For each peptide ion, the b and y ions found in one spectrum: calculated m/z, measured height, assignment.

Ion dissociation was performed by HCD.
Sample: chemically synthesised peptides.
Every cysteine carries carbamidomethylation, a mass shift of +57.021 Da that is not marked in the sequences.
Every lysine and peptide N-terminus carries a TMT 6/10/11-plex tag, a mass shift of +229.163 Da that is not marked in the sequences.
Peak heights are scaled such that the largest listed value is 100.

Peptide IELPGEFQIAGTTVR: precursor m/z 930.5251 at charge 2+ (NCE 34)
175.119|19 <y1+>
274.187|3 <y2+>
343.254|38 <b1+>
375.235|2 <y3+>
472.297|100 <b2+>
476.283|2 <y4+>
533.304|5 <y5+>
585.381|67 <b3+>
604.341|6 <y6+>
638.338|4 <y12++>
682.434|2 <b4+>
694.880|1 <y13++>
717.425|3 <y7+>
739.455|2 <b5+>
845.484|3 <y8+>
868.498|11 <b6+>
992.552|7 <y9+>
1015.566|3 <b7+>
1143.625|5 <b8+>
1178.616|4 <y11+>
1256.709|2 <b9+>
1275.669|37 <y12+>
1327.746|2 <b10+>
1388.753|7 <y13+>
1517.796|6 <y14+>

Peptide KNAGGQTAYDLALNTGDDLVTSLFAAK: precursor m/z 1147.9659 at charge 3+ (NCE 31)
376.276|30 <y1+>
447.313|16 <y2+>
518.350|23 <y3+>
593.851|13 <b8++>
665.418|30 <y4+>
675.383|9 <b9++>
732.896|67 <b10++>
733.409|23 <y12++>
778.502|14 <y5+>
789.438|52 <b11++>
824.957|100 <b12++>
865.534|25 <y6+>
881.499|41 <b13++>
938.520|29 <b14++>
966.582|54 <y7+>
989.044|18 <b15++>
989.557|10 <y17++>
1014.610|4 <b6+>
1017.555|9 <b16++>
1065.651|19 <y8+>
1075.068|12 <b17++>
1128.602|12 <y19++>
1132.582|38 <b18++>
1178.735|9 <y9+>
1186.694|5 <b8+>
1189.124|30 <b19++>
1238.658|27 <b20++>
1289.182|8 <b21++>
1293.762|8 <y10+>
1349.758|6 <b9+>
1408.788|8 <y11+>
1464.785|10 <b10+>
1465.810|23 <y12+>
1533.811|5 <b26++>
1566.858|10 <y13+>
1680.901|11 <y14+>
1793.985|5 <y15+>

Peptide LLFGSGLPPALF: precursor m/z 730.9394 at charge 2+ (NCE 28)
166.086|2 <y1+>
279.170|7 <y2+>
343.254|2 <b1+>
447.260|4 <y4+>
456.338|2 <b2+>
544.313|73 <y5+>
603.407|2 <b3+>
660.428|1 <b4+>
747.460|2 <b5+>
804.482|19 <b6+>
917.566|100 <b7+>
1014.619|1 <b8+>
1182.708|8 <b10+>

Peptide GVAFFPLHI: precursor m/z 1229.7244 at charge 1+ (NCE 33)
269.161|27 <y2+>
287.192|5 <b1+>
382.245|2 <y3+>
386.260|17 <b2+>
457.297|36 <b3+>
479.298|22 <y4+>
604.366|100 <b4+>
626.366|8 <y5+>
751.434|97 <b5+>
773.434|3 <y6+>
844.472|4 <y7+>
848.487|9 <b6+>
943.540|2 <y8+>
961.571|27 <b7+>
1098.630|19 <b8+>